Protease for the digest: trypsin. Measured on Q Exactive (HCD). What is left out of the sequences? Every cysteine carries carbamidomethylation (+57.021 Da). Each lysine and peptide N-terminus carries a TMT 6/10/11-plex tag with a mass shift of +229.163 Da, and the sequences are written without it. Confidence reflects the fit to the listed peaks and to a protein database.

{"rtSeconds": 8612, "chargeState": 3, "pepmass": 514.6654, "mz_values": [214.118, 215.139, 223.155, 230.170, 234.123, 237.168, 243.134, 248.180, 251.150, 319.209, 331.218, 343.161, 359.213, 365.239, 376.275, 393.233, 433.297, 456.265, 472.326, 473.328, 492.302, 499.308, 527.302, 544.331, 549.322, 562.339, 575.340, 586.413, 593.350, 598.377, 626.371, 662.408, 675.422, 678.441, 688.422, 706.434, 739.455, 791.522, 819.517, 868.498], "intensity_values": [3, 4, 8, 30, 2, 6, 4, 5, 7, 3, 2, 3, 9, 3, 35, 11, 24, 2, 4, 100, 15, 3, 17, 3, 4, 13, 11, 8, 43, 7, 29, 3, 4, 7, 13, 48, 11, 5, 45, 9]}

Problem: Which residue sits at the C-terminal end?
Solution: Lysine, i.e. K.

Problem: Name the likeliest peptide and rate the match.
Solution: YVTILHLPK
Posterior probability: 99%

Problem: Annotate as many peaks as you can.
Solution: 376.275 y(1) | 473.328 y(2) | 237.168 y(2)++ | 586.413 y(3) | 393.233 b(1) | 492.302 b(2) | 593.350 b(3) | 706.434 b(4) | 819.517 b(5) | 575.340 b(3)-H2O | 688.422 b(4)-H2O | 365.239 a(1) | 678.441 a(4) | 791.522 a(5) | 215.139 internal TI | 223.155 internal LH-CO | 251.150 internal LH | 230.170 tag ion
Another precursor seems to contribute: EPAVLELEGK (3+), giving 433.297 y(2) | 456.265 b(2) | 527.302 b(3) | 562.339 y(3) | 626.371 b(4) | 675.422 y(4) | 739.455 b(5) | 868.498 b(6)